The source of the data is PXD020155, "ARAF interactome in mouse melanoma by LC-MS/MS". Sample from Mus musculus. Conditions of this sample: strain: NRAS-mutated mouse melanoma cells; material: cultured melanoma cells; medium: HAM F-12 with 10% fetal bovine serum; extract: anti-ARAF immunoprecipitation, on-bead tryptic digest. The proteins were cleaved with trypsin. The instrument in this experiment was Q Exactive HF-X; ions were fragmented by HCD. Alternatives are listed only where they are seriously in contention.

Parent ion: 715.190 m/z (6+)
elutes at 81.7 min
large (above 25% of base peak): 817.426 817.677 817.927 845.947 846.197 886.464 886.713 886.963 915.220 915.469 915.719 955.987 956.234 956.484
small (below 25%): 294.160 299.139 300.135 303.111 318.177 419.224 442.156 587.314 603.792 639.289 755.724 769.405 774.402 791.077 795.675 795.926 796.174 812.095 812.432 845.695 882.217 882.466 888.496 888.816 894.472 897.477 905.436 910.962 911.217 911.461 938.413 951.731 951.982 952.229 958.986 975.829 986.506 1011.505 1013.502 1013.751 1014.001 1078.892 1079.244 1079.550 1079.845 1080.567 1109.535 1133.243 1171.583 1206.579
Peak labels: 318.177 -> y3, 419.224 -> y4, 587.314 -> y6, 294.160 -> y6^2, 897.477 -> y10, 774.402 -> y22^3, 812.095 -> y23^3, 303.111 -> b3, 812.432 -> y23^3+i
Putative IDs: {"NMGYYDYISPRFMTLLGHSRPIWYVGRDPAAAPATGNK": "about even, 60%"}
Precursor neutral mass: 4285.096 Da